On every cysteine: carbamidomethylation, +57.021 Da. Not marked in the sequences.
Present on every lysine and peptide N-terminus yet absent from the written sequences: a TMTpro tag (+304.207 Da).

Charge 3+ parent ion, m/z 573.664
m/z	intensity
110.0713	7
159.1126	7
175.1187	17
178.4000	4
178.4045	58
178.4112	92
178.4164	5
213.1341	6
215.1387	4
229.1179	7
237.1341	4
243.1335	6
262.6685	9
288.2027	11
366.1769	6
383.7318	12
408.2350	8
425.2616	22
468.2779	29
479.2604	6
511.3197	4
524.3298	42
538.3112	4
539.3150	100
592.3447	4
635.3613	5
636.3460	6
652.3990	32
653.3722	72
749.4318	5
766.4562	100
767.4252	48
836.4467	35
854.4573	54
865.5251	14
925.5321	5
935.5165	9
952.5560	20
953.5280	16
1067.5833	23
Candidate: YAIDSVLEVHIR
Match confidence: 0.99
Backbone bonds with an ion: 11 of 11
Protein match: Intermembrane lipid transfer protein VPS13C (VPS13C, Q709C8)
Location: 376-387
Species: Homo sapiens
Precursor neutral mass: 1717.970 Da
Peaks accounted for: 175.1187: y1+, 288.2027: y2+, 425.2616: y3+, 213.1341: y3++, 524.3298: y4+, 262.6685: y4++, 653.3722: y5+, 766.4562: y6+, 383.7318: y6++, 865.5251: y7+, 952.5560: y8+, 1067.5833: y9+, 468.2779: b1+, 539.3150: b2+, 652.3990: b3+, 767.4252: b4+, 854.4573: b5+, 953.5280: b6+, 408.2350: y3-NH3+, 635.3613: y5-H2O+, 636.3460: y5-NH3+, 749.4318: y6-NH3+, 836.4467: b5-H2O+, 935.5165: b6-H2O+, 511.3197: a2+, 925.5321: a6+, 215.1387: int(LE-CO), 229.1179: int(ID), 237.1341: int(VH), 243.1335: int(LE), 366.1769: int(EVH), 479.2604: int(LEVH), 110.0713: imm H

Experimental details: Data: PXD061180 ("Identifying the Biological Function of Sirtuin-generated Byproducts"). Sample organism: Homo sapiens. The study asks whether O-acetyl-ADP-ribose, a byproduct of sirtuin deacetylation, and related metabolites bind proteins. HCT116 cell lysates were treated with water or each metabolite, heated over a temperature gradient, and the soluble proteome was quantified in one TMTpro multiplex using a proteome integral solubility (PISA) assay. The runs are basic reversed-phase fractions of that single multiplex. Experimental condition: strain: HCT116; material: cell lysate; extract: soluble fraction after 48-58 °C heat gradient; multiplexed treatments: water control, O-acetyl-ADP-ribose, ADP-ribose, nicotinamide, NAD, AMP (1 mM each). The proteins were cleaved with trypsin. Instrument: Orbitrap Fusion Lumos, HCD.